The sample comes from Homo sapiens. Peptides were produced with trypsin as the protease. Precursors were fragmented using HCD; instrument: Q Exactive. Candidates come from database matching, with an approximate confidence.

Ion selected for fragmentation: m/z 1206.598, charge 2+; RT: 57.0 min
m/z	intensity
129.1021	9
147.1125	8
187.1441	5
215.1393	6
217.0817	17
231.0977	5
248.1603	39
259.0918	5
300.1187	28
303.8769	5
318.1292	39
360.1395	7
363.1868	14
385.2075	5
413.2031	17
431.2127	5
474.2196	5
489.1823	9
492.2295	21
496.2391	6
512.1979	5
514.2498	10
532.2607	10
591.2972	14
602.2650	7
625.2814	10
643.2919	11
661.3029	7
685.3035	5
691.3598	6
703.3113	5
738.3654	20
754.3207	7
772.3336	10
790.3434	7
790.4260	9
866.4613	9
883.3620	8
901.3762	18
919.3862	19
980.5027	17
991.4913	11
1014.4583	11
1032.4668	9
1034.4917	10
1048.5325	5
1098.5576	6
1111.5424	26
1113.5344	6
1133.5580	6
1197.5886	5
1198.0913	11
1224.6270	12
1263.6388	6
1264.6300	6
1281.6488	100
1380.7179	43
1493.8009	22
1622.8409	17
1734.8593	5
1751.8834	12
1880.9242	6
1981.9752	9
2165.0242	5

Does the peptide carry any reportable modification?
The answer is no.

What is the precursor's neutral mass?
Evaluating 2 × (m/z − 1.00728) gives 2411.181 Da.

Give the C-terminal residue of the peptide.
Lysine, symbol K.

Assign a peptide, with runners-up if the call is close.
SETITEEELVGLMNKFVEDTK, probability 99%

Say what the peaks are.
y1 at 147.11; y2 at 248.16; y3 at 363.19; y4 at 492.23; y5 at 591.30; y6 at 738.37; y7 at 866.46; y8 at 980.50; y9 at 1111.54; y10 at 1224.63; y11 at 1281.65; y12 at 1380.72; y13 at 1493.80; y14 at 1622.84; y15 at 1751.88; y16 at 1880.92; y17 at 1981.98; y17(2+) at 991.49; y19(2+) at 1098.56; b2 at 217.08; b3 at 318.13; b4 at 431.21; b5 at 532.26; b6 at 661.30; b7 at 790.34; b8 at 919.39; b9 at 1032.47; b19 at 2165.02; y1-18 at 129.10; y4-18 at 474.22; y11-18 at 1263.64; y11-17 at 1264.63; y15-17 at 1734.86; b3-18 at 300.12; b4-18 at 413.20; b5-18 at 514.25; b6-18 at 643.29; b7-18 at 772.33; b8-18 at 901.38; b9-18 at 1014.46; b10-18 at 1113.53; precursor-18(2+) at 1197.59; precursor-17(2+) at 1198.09; int. TI-28 at 187.14; int. TI at 215.14; int. ET at 231.10; int. EE at 259.09; int. TEE at 360.14; int. TEEE at 489.18

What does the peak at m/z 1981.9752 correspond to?
The identity of the m/z 1981.9752 peak is y17: the last 17 residues (TEEELVGLMNKFVEDTK), charge 1+.